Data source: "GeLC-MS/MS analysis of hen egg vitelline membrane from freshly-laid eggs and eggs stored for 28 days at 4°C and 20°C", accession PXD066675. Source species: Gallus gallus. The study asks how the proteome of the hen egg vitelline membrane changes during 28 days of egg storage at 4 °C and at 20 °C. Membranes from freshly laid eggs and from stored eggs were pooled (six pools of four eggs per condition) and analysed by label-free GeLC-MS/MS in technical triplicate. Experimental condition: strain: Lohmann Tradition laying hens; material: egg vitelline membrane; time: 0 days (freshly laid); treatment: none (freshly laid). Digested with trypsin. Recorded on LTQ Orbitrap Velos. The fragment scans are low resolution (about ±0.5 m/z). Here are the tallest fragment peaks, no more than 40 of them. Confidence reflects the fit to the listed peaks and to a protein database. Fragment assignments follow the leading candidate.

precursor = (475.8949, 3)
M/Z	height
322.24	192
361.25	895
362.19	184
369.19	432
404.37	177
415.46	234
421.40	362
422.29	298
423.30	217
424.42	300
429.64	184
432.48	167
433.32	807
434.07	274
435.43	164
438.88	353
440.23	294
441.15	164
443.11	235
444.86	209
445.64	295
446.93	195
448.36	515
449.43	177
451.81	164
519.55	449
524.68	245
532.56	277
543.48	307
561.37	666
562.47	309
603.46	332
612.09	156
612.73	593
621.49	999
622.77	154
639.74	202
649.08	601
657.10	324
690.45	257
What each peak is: {"361.25": "y2 +WR", "561.37": "y4 +SI", "690.45": "y5 +E", "621.49": "y10++", "657.10": "y11++ +A", "433.32": "b8++", "424.42": "b8-H2O++", "362.19": "y2 isotope", "562.47": "y4 isotope"}
Best candidate: IANADNLESIWR plus an aluminium ion in place of three protons (+23.958 Da), site not determined, probability 90%
Precursor neutral mass: 1424.663 Da